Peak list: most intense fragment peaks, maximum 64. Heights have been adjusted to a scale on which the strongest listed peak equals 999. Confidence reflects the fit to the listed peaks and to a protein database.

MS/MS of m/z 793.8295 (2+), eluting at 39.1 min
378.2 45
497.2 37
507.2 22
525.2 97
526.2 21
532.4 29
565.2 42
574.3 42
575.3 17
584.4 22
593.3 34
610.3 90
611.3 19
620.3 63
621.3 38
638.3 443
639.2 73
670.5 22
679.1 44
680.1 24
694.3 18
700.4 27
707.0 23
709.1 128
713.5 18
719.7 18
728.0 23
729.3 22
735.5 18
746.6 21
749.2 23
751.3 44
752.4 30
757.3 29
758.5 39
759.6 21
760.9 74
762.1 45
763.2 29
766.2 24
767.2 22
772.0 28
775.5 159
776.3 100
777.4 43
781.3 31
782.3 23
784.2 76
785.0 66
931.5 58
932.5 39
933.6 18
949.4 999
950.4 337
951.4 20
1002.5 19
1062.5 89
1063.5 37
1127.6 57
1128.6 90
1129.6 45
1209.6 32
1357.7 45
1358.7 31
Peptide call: DDM(+15.99)FLPTGTDESDK [confident, 99%]
Mods: oxidation on M3
Formula: C65H99N15O29S
Calculated mass: 1585.6454 Da
Precursor mass error: -0.6 ppm
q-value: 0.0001
Source protein: Eukaryotic translation initiation factor 5A (CHLRE_02g097400v5, A8I297)
Order not fixed by the main ion series: D1-M3, P6-T7, D10-K14
Peak labels: 593.3 is y5+ | 694.3 is y6+ +T | 751.3 is y7+ +G | 949.4 is y9+ +PT | 1062.5 is y10+ +L | 1209.6 is y11+ +F | 378.2 is b3+ +DDM(+15.99) | 525.2 is b4+ +F | 638.3 is b5+ +L | 931.5 is y9-H2O+ | 507.2 is b4-H2O+ | 620.3 is b5-H2O+ | 497.2 is a4+ | 610.3 is a5+ | 785.0 is prec-H2O++ | 526.2 is b4+ 13C | 639.2 is b5+ 13C | 932.5 is y9-H2O+ 13C | 950.4 is y9+ 13C | 1063.5 is y10+ 13C

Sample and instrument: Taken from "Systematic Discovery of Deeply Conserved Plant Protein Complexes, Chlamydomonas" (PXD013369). organism=Chlamydomonas reinhardtii. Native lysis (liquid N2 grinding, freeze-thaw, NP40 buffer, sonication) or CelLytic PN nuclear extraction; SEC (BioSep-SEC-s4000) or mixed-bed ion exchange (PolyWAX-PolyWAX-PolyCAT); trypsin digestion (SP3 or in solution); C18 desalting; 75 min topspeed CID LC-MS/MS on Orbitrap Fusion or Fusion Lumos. The sample: run type: fraction series; material: whole cells; fraction: 50. Proteolysis was carried out with trypsin. Fragmentation mode: CID. The fragment scans are low resolution (about ±0.5 m/z).